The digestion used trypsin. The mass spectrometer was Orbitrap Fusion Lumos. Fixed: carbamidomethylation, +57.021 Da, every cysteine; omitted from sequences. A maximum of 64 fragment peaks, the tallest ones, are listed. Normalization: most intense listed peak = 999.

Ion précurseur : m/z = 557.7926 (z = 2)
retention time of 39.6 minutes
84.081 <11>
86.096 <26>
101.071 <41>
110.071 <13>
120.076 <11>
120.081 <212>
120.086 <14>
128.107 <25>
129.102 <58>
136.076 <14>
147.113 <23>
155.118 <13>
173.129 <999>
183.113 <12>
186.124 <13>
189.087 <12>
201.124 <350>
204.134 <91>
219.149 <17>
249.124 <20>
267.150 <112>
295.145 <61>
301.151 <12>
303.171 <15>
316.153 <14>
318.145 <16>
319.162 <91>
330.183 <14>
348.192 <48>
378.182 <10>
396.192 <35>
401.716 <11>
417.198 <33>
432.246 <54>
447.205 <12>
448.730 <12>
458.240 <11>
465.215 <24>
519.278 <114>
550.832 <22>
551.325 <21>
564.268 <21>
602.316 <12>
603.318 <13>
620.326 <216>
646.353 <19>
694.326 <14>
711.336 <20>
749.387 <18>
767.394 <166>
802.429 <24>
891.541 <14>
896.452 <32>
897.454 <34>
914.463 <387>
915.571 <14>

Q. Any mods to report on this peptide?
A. None.

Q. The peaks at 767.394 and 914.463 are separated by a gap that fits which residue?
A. Gap: 147.069 | Match: phenylalanine (F) | Residue mass: 147.068

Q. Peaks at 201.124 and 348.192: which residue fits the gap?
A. Observed difference: 147.068. Matching residue: phenylalanine (F). Residue mass: 147.068.

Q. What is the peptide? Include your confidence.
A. TVFFTSLDGK 99%

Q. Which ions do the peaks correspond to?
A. {"imm K-NH3": 84.081, "imm L/I": 86.096, "imm F": 120.081, "y1-H2O": 129.102, "y1": 147.113, "a2": 173.129, "b2-H2O": 183.113, "y2-H2O": 186.124, "TS internal": 189.087, "b2": 201.124, "y2": 204.134, "FT internal": 249.124, "FF-CO internal": 267.150, "FF internal": 295.145, "y3-H2O": 301.151, "SLD internal": 316.153, "y3": 319.162, "b3-H2O": 330.183, "b3": 348.192, "FFT-H2O internal": 378.182, "FFT internal": 396.192, "TSLD internal": 417.198, "y4": 432.246, "y8-H2O++": 448.730, "y5": 519.278, "y6-H2O": 602.316, "y6": 620.326, "y7-H2O": 749.387, "y7": 767.394, "y8-H2O": 896.452, "y8-H2O iso1": 897.454, "y8": 914.463}

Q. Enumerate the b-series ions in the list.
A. b2 and b3.

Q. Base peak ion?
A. The peak at m/z 173.129 is the ion a2, which here means the first 2 residues (TV), charge 1+, minus CO.